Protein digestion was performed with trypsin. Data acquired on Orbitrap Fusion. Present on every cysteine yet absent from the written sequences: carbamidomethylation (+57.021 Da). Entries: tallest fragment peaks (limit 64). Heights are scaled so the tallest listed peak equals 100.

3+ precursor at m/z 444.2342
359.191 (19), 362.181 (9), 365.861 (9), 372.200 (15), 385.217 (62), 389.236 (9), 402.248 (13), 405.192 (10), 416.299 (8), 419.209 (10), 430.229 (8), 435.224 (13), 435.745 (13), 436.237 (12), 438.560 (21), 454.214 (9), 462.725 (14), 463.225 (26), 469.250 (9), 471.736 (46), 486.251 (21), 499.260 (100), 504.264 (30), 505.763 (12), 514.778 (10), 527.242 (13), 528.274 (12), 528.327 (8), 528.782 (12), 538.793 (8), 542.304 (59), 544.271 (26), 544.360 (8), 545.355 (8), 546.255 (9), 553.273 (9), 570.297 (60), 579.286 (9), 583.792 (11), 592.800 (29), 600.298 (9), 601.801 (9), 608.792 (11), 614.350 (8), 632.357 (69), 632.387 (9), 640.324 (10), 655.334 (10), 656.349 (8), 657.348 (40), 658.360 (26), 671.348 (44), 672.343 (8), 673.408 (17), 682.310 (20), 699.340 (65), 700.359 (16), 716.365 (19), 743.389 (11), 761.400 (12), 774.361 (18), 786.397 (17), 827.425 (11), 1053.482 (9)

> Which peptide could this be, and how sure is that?
RLDNAEKDLEK
Confidence: 0.99

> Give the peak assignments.
389.24: y3
504.26: y4
632.36: y5
761.40: y6
385.22: b3
499.26: b4
570.30: b5
699.34: b6
827.43: b7
471.74: b8++
528.27: b9++
592.80: b10++
486.25: y4-H2O
614.35: y5-H2O
743.39: y6-H2O
372.20: y6-H2O++
579.29: y10-NH3++
553.27: b5-NH3
682.31: b6-NH3
462.73: b8-H2O++
463.23: b8-NH3++
583.79: b10-H2O++
542.30: a5
671.35: a6
438.56: precursor-NH3+++

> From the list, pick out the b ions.
b3, b4, b5, b6, b7, b8, b9 and b10.

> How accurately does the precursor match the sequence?
Expected m/z 444.2369; deviation -6.1 ppm.

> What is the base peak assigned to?
m/z 499.260 = b4; the first 4 residues (RLDN), charge 1+.